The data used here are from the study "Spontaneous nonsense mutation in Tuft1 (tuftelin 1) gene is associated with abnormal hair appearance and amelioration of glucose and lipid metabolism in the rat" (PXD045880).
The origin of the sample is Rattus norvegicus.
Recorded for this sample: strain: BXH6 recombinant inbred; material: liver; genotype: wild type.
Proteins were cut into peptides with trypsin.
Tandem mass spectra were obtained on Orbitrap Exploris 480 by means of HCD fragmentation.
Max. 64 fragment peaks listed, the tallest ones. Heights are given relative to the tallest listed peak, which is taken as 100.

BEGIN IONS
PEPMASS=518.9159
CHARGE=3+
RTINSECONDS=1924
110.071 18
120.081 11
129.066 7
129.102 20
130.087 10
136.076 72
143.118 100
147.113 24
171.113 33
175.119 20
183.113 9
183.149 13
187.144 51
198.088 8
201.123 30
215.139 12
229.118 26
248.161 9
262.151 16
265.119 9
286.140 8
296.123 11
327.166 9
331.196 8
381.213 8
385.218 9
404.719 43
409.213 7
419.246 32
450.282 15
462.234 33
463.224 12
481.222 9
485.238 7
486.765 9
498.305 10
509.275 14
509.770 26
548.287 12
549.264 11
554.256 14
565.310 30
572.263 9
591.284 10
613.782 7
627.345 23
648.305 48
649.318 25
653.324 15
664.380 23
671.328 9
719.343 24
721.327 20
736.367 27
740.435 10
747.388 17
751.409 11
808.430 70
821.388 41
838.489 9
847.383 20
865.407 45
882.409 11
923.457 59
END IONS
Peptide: ISQEHLADHFDSR
Match probability: 0.90
Modified residues: none | Molecular formula: C66H99N21O23 | Calculated monoisotopic mass: 1553.7223 Da | Cleavages seen: 6 of 12 | Protein's organism: Rattus norvegicus | Neutral mass: 1553.726 Da | Order taken from the database: H5-D11
Peak labels: 175.119 -> y1; 262.151 -> y2; 549.264 -> y9^2; 613.782 -> y10^2; 721.327 -> y12^2; 481.222 -> y12^3; 201.123 -> b2; 183.113 -> b2-H2O; 110.071 -> imm. H; 120.081 -> imm. F